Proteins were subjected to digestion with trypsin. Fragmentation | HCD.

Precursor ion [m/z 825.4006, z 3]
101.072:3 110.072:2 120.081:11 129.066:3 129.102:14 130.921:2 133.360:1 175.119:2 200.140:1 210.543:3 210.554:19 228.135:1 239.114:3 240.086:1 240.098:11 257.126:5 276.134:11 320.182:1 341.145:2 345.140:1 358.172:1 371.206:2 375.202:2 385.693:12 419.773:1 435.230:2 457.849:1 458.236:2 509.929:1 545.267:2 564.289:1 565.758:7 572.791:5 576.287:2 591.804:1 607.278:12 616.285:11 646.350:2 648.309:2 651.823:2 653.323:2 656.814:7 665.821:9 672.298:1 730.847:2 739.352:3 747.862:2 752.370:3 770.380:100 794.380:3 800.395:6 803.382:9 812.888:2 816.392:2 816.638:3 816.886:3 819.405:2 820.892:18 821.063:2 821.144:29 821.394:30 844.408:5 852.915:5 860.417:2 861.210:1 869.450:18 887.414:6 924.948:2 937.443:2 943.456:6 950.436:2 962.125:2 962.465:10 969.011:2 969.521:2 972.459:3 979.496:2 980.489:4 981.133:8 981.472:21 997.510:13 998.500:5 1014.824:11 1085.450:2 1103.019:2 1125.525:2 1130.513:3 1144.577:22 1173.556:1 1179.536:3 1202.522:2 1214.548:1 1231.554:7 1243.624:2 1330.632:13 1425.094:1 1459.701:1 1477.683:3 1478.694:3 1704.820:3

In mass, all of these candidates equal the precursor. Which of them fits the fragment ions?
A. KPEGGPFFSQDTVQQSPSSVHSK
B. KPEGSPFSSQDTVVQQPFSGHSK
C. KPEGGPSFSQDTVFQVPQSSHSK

The answer is C.

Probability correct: 99%
Peak assignments: 371.206 y3 +HSK, 458.236 y4 +S, 545.267 y5 +S, 770.380 y7 +PQ, 385.693 y7++, 869.450 y8 +V, 435.230 y8++, 997.510 y9 +Q, 1144.577 y10 +F, 572.791 y10++, 1459.701 y13 +DTV, 1173.556 y22++, 653.323 b7, 800.395 b8 +F, 887.414 b9 +S, 1130.513 b11 +QD, 565.758 b11++, 1231.554 b12 +T, 616.285 b12++, 1330.632 b13 +V, 665.821 b13++, 1477.683 b14 +F, 739.352 b14++, 803.382 b15++ +Q, 1704.820 b16 +V, 852.915 b16++, 129.102 y1-H2O, 752.370 y7-H2O, 979.496 y9-H2O, 980.489 y9-NH3, 1214.548 b12-NH3, 607.278 b12-H2O++, 656.814 b13-H2O++, 730.847 b14-NH3++, 844.408 b16-NH3++, 819.405 prec-H2O+++, 200.140 internal QV-CO, 228.135 internal QV, 276.134 internal FQ, 341.145 internal PEGG, 345.140 internal QDT, 375.202 internal VFQ, 101.072 immonium Q, 110.072 immonium H, 120.081 immonium F, 1478.694 b14 13C